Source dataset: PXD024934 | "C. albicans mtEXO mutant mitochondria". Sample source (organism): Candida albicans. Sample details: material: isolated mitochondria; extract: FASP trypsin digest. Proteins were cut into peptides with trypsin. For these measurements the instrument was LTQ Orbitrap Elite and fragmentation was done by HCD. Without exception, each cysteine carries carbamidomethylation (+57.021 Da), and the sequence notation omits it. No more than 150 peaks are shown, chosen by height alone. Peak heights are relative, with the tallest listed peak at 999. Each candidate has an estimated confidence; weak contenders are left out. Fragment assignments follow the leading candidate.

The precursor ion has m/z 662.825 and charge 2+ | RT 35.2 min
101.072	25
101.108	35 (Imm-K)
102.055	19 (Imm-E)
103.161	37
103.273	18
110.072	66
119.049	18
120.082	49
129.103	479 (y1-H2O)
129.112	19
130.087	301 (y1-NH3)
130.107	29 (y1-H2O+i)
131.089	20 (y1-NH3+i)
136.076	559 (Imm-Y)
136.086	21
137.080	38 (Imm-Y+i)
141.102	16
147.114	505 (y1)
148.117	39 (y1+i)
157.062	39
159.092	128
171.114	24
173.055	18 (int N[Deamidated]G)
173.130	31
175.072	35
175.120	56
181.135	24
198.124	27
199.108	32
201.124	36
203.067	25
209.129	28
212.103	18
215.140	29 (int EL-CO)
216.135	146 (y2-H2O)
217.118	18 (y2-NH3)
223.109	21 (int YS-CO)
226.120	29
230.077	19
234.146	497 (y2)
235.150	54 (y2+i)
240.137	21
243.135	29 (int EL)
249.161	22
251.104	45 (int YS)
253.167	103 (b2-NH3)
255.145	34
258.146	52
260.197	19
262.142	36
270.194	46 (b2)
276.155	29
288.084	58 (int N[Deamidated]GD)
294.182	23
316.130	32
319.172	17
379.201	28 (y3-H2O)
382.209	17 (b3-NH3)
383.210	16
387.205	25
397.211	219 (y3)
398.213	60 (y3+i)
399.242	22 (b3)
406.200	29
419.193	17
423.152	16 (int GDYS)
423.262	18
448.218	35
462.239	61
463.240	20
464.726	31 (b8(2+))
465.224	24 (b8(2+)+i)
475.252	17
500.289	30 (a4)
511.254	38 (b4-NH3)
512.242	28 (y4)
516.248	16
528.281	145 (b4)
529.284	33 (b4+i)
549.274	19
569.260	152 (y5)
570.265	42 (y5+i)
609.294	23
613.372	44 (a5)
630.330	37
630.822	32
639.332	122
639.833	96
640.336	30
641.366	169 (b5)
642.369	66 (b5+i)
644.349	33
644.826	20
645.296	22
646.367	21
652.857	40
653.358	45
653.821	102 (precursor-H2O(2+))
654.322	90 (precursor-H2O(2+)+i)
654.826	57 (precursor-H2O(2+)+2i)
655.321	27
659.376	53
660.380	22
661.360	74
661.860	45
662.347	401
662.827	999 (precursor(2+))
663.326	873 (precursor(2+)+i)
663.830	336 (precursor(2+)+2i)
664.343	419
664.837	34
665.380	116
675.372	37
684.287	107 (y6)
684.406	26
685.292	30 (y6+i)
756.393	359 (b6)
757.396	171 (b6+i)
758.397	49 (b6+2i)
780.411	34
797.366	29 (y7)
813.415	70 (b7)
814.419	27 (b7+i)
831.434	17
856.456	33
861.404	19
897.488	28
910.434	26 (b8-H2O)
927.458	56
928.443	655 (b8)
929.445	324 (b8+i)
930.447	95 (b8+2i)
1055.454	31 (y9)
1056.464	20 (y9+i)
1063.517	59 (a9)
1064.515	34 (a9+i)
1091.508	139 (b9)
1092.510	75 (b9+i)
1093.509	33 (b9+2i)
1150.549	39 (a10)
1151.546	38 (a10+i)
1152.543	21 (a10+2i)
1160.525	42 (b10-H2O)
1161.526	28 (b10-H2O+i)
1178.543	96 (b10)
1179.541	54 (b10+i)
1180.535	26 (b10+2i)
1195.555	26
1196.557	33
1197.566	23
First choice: LREELN[Deamidated]GDYSK
Match confidence: high, 99%
Runners-up: none found
Monoisotopic mass: 1323.6307 Da
Backbone bonds with an ion: 9 of 10
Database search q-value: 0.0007
From protein: Citrate synthase (CIT1, A0A1D8PSH3)
Residues: 315-325
Precursor neutral mass: 1323.635 Da
Stretches of unproven order: L1-R2